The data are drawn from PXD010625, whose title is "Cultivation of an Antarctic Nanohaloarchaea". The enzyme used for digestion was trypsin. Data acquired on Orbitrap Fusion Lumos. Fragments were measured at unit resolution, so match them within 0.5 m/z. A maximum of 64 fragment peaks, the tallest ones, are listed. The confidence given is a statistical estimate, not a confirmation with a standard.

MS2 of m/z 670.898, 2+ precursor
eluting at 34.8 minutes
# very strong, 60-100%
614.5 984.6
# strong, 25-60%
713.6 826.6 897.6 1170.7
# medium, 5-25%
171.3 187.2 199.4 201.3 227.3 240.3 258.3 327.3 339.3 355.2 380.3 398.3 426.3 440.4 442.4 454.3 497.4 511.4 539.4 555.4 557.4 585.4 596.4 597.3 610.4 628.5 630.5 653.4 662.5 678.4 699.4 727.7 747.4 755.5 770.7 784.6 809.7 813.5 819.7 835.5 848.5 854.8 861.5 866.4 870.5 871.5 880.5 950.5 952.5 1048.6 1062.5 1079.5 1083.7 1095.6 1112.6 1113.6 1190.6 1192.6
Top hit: AVSVSALVPTGIAR (99%)
Elemental formula: C59H105N17O18
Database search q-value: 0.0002
Neutral mass: 1339.781 Da
Order not fixed by the main ion series: A1-V2, P9-I12, A13-R14
Identified fragments:
984.6: y(10)+
614.5: y(6)+
713.6: y(7)+
826.6: y(8)+
897.6: y(9)+
1170.7: y(12)+
596.4: y(6)-H2O+
1083.7: y(11)+
426.3: b(5)-H2O+
240.3: b(3)-H2O+
440.4: y(9)-H2O++
610.4: b(7)-H2O+
339.3: b(4)-H2O+
398.3: y(4)-H2O+
258.3: b(3)+
497.4: b(6)-H2O+
1095.6: b(12)+
628.5: b(7)+
171.3: b(2)+